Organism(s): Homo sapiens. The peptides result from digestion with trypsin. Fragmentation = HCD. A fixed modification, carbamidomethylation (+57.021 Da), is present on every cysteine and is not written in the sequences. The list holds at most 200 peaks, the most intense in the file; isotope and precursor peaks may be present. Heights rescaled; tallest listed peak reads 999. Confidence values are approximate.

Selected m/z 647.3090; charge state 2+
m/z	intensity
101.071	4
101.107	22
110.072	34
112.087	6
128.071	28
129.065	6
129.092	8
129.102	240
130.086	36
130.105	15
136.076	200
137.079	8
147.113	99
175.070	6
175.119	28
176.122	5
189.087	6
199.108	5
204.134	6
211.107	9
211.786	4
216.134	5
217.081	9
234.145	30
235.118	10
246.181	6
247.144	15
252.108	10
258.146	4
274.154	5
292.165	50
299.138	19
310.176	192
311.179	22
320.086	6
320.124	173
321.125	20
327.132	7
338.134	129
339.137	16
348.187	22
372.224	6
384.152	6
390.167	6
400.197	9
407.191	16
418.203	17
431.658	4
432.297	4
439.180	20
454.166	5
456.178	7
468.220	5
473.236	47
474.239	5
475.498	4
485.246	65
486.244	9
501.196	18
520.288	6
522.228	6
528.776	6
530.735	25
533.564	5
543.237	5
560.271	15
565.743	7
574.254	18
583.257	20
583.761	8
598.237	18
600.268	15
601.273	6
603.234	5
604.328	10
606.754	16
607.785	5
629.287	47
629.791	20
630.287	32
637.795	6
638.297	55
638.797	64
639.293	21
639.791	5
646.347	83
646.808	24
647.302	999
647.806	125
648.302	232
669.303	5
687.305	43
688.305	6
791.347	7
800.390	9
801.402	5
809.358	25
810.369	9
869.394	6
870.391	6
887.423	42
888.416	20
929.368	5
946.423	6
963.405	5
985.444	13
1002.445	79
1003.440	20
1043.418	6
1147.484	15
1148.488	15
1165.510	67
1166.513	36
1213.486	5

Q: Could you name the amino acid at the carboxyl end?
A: K, lysine.

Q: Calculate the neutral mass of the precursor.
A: Evaluating 2 × (m/z − 1.00728) gives 1292.603 Da.

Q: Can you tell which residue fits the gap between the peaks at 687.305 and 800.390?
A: The gap is 113.085, which matches leucine or isoleucine (L/I), residue mass 113.084.

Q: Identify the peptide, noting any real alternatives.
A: KYDSLSDHNSK, 99%

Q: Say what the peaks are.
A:
mz,ion
101.107,a1
110.072,Imm-H
129.102,y1-H2O
130.086,y1-NH3
130.105,y1-H2O iso1
136.076,Imm-Y
137.079,Imm-Y iso1
147.113,y1
216.134,y2-H2O
234.145,y2
252.108,internal-HN
274.154,b2-H2O
292.165,b2
348.187,y3
390.167,b3-NH3
407.191,b3
454.166,internal-SDHN
468.220,y4-NH3
485.246,y4
522.228,b9-NH3^2+
530.735,b9^2+
565.743,b10-NH3^2+
574.254,b10^2+
583.257,y10^2+
583.761,y10^2+ iso1
600.268,y5
601.273,y5 iso1
638.297,parent-H2O^2+
638.797,parent-NH3^2+
639.293,parent-NH3^2+ iso1
639.791,parent-NH3^2+ iso2
647.302,parent^2+
647.806,parent^2+ iso1
687.305,y6
688.305,y6 iso1
791.347,b7-H2O
800.390,y7
809.358,b7
810.369,b7 iso1
870.391,y8-NH3
887.423,y8
946.423,b8
1002.445,y9
1003.440,y9 iso1
1148.488,y10-NH3
1165.510,y10
1166.513,y10 iso1

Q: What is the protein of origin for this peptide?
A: Zinc fingers and homeoboxes protein 2 (ZHX2, Q9Y6X8), residues 121 to 131.